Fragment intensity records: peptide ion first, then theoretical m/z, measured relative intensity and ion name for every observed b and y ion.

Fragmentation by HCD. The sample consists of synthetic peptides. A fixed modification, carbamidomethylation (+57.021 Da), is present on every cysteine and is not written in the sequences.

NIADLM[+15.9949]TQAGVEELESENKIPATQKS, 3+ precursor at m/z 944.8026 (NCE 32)
228.134 = 525 [b2+] / 234.145 = 109 [y2+] / 299.171 = 149 [b3+] / 362.203 = 41 [y3+] / 414.198 = 197 [b4+] /
463.251 = 85 [y4+] / 493.785 = 10 [y9++] / 527.282 = 92 [b5+] / 534.288 = 50 [y5+] / 601.822 = 9 [y11++] /
631.341 = 1000 [y6+] / 666.344 = 10 [y12++] / 674.318 = 19 [b6+] / 722.886 = 11 [y13++] / 744.425 = 104 [y7+] /
872.520 = 35 [y8+] / 903.424 = 32 [b8+] / 929.973 = 78 [y17++] / 965.492 = 76 [y18++] / 986.563 = 49 [y9+] /
1029.521 = 49 [y19++] / 1080.045 = 110 [y20++] / 1115.605 = 37 [y10+] / 1153.563 = 37 [y21++] / 1202.638 = 90 [y11+] /
1210.105 = 17 [y22++] / 1303.137 = 33 [y24++] / 1331.680 = 59 [y12+] / 1444.764 = 57 [y13+] / 1573.807 = 18 [y14+] /
1702.849 = 18 [y15+] / 1858.939 = 15 [y17+]

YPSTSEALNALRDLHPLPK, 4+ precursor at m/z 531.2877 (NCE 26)
147.113 = 300 [y1+] / 227.655 = 279 [y4++] / 244.166 = 343 [y2+] / 261.123 = 214 [b2+] / 352.726 = 614 [y6++] /
410.240 = 143 [y7++] / 449.203 = 103 [b4+] / 454.302 = 426 [y4+] / 486.624 = 165 [y13+++] / 556.950 = 122 [b15+++] /
558.649 = 171 [y15+++] / 580.351 = 237 [y10++] / 621.343 = 473 [y17+++] / 626.995 = 280 [b17+++] / 637.372 = 257 [y11++] /
653.693 = 1000 [y18+++] / 693.914 = 326 [y12++] / 709.849 = 603 [b13++] / 729.433 = 302 [y13++] / 736.315 = 137 [b7+] /
837.470 = 246 [y15++]

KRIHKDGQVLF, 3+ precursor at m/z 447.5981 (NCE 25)
166.086 = 406 [y1+] / 268.177 = 13 [b4++] / 279.170 = 95 [y2+] / 285.203 = 7 [b2+] / 332.224 = 4 [b5++] /
378.239 = 16 [y3+] / 389.738 = 4 [b6++] / 398.287 = 8 [b3+] / 482.278 = 84 [b8++] / 531.812 = 955 [b9++] /
535.346 = 52 [b4+] / 588.354 = 1000 [b10++] / 663.441 = 11 [b5+] / 806.441 = 2 [y7+] / 963.548 = 5 [b8+]